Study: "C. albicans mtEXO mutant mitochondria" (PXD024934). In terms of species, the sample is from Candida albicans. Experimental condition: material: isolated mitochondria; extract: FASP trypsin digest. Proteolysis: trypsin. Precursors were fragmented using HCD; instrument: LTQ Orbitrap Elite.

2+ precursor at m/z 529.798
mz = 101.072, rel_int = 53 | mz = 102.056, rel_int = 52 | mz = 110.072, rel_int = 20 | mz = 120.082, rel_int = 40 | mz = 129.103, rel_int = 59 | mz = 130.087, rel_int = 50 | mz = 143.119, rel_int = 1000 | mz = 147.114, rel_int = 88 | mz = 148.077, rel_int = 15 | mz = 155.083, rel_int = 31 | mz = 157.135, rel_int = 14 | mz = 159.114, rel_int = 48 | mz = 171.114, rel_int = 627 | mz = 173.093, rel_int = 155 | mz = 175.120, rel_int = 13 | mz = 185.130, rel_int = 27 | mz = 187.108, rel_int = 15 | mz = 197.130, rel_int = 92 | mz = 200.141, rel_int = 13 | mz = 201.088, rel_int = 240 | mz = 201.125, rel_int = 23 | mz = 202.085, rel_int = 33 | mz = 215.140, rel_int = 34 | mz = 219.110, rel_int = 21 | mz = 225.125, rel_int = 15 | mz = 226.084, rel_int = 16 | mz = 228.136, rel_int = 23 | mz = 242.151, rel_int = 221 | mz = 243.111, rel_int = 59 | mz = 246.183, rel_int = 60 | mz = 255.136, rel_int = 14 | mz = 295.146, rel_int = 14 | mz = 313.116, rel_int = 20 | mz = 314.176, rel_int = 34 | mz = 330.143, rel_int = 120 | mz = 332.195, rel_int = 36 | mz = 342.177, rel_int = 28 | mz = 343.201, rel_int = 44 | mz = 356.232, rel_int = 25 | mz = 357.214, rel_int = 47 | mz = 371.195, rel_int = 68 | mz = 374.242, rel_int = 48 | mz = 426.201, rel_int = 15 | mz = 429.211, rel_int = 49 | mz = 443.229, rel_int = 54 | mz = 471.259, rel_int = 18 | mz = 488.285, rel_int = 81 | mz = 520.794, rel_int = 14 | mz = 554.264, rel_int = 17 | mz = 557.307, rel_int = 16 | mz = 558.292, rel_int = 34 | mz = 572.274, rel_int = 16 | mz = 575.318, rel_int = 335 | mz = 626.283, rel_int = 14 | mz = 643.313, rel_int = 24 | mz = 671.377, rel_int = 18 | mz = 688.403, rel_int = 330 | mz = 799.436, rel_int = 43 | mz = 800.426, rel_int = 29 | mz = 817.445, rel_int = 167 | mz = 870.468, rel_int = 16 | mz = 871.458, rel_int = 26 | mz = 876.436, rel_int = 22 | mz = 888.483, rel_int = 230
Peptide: GLAEISNQVK
Certainty: 99%
Modifications: none | Monoisotopic mass: 1057.5768 Da | Matched intensity: 89% | Backbone bonds with an ion: 8 of 9 | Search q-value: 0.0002 | From protein: Acetyltransferase component of pyruvate dehydrogenase complex (LAT1, Q5AGX8) | Location: 361-370 | Organism: Candida albicans | Neutral mass: 1057.581 Da | Order taken from the database: G1-L2
Peak labels: 147.114 y1, 246.183 y2, 374.242 y3, 488.285 y4, 575.318 y5, 688.403 y6, 817.445 y7, 888.483 y8, 171.114 b2, 242.151 b3, 371.195 b4, 129.103 y1-18, 130.087 y1-17, 356.232 y3-18, 357.214 y3-17, 471.259 y4-17, 557.307 y5-18, 558.292 y5-17, 671.377 y6-17, 799.436 y7-18, 800.426 y7-17, 870.468 y8-18, 871.458 y8-17, 143.119 a2, 343.201 a4, 520.794 prec-18^2+, 157.135 internal LA-28, 173.093 internal AE-28, 185.130 internal LA, 200.141 internal QV-28, 201.088 internal AE, 201.125 internal IS, 202.085 internal SN, 228.136 internal QV, 243.111 internal NQ, 330.143 internal SNQ, 342.177 internal NQV, 429.211 internal SNQV, 443.229 internal ISNQ, 101.072 imm Q, 102.056 imm E